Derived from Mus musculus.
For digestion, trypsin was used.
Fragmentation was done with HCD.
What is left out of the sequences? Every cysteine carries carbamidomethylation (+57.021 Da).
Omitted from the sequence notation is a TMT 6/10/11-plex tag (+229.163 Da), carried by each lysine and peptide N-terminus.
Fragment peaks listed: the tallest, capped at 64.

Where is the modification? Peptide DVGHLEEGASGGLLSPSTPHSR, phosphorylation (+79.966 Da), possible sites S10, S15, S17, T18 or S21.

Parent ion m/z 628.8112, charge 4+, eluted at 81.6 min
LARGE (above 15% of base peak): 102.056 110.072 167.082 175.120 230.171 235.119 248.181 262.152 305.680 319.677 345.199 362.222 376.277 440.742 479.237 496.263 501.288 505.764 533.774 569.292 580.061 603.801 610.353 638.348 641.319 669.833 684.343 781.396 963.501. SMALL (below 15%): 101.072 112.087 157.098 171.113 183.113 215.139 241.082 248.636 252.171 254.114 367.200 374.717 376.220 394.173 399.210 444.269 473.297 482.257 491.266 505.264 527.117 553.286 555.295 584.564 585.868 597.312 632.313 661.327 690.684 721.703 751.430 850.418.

The fragment evidence, y6 at 684.343 and y7 at 781.396, agrees with S15 but not with S17. Fits S15, not T18: y5 at 597.312, y6 at 684.343 and y7 at 781.396. Evidence: b11++ at 641.319 and b12++ at 669.833. Fits S15. Does not fit S10. The residue carrying it is S15: DVGHLEEGASGGLLS[Phospho]PSTPHSR.

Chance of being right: 99%
Peak annotations: {"102.06": "imm. E", "110.07": "imm. H", "112.09": "imm. R-NH3", "157.10": "int(VG)", "171.11": "int(GL)", "175.12": "y1", "230.17": "whole tag", "235.12": "int(PH)", "248.64": "y4++", "262.15": "y2", "319.68": "b4++", "345.20": "b1", "376.22": "b5++", "394.17": "int(LLS[Phospho])", "399.21": "y3", "440.74": "b6++", "444.27": "b2", "473.30": "a3", "479.24": "y4-NH3", "482.26": "y9-H3PO4++", "496.26": "y4", "501.29": "b3", "505.26": "b7++", "533.77": "b8++", "569.29": "b9++", "597.31": "y5", "603.80": "b10-H2O++", "610.35": "a4", "632.31": "b11-H2O++", "638.35": "b4", "641.32": "b11++", "669.83": "b12++", "684.34": "y6", "751.43": "b5", "781.40": "y7", "850.42": "y8-H3PO4", "963.50": "y9-H3PO4"}